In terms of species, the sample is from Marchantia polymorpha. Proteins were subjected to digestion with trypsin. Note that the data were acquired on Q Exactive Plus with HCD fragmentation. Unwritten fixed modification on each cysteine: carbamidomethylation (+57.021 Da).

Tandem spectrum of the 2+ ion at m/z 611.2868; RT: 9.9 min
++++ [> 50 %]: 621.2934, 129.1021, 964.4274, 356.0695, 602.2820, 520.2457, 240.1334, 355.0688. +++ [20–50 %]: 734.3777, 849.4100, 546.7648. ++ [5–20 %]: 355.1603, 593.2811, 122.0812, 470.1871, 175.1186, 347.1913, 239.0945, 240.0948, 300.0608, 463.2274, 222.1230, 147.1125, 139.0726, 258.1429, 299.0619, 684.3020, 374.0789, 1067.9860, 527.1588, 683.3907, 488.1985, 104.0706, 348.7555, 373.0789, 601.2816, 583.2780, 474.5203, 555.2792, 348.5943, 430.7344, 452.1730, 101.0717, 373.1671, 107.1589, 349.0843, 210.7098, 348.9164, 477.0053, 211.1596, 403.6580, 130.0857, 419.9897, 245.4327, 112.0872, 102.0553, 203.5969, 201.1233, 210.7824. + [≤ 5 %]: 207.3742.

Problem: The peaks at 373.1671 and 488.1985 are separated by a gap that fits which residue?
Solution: A difference of 115.0314 is observed; it matches aspartate (D), residue mass 115.0269.

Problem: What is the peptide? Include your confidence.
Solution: EKDDLTGSSGGR
Confidence in the match: 0.99

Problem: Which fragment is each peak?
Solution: 102.0553 a1 | 112.0872 imm R-17 | 175.1186 y1 | 240.1334 b2-18 | 258.1429 b2 | 355.1603 b3-18 | 373.1671 b3 | 463.2274 y5 | 470.1871 b4-18 | 488.1985 b4 | 520.2457 y6 | 546.7648 y11^2+ | 583.2780 b5-18 | 601.2816 b5 | 602.2820 p-18^2+ | 621.2934 y7 | 734.3777 y8 | 849.4100 y9 | 964.4274 y10

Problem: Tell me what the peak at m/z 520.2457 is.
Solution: At m/z 520.2457 the ion is y6, which denotes the last 6 residues (GSSGGR), charge 1+.